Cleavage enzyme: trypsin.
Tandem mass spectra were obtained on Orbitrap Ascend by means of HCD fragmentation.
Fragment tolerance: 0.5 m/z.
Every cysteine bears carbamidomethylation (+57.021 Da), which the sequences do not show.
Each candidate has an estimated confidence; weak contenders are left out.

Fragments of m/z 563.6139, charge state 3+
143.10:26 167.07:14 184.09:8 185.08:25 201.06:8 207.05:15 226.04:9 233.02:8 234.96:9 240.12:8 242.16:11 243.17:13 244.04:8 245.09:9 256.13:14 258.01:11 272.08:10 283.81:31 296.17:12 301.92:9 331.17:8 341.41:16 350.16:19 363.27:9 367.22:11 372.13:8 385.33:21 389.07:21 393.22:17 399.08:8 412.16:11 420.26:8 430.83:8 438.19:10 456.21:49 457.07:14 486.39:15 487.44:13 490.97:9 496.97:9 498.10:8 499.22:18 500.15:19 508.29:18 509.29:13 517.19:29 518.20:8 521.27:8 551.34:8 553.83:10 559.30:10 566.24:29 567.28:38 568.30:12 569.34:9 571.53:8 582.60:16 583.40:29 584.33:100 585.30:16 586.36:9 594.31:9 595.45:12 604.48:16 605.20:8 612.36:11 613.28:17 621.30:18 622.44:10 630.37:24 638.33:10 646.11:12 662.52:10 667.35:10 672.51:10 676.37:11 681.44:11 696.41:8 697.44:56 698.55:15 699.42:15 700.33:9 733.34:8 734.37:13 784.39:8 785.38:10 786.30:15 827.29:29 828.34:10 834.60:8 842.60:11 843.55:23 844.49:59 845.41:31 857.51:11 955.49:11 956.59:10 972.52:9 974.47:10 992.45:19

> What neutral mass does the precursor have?
The m/z less the proton mass (1.00728), all multiplied by 3, is 1687.820 Da.

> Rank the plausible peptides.
QMEQISQFLQAAER(+10.01)
Chance of being right: 99%

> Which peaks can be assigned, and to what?
185.08 is y1; 385.33 is y3; 456.21 is y4; 584.33 is y5; 697.44 is y6; 844.49 is y7; 972.52 is y8; 517.19 is b4; 630.37 is b5; 992.45 is b8; 496.97 is b8^2; 296.17 is y2-H2O; 367.22 is y3-H2O; 567.28 is y5-NH3; 242.16 is b2-H2O; 372.13 is b3-NH3; 499.22 is b4-H2O; 613.28 is b5-NH3; 457.07 is y4+i; 518.20 is b4+i; 568.30 is y5-NH3+i; 585.30 is y5+i; 698.55 is y6+i

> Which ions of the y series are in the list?
y1, y3, y4, y5, y6, y7 and y8.

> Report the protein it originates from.
Transgelin-2 (TAGLN2, P37802), residues 89 to 102.

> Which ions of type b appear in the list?
b4, b5 and b8.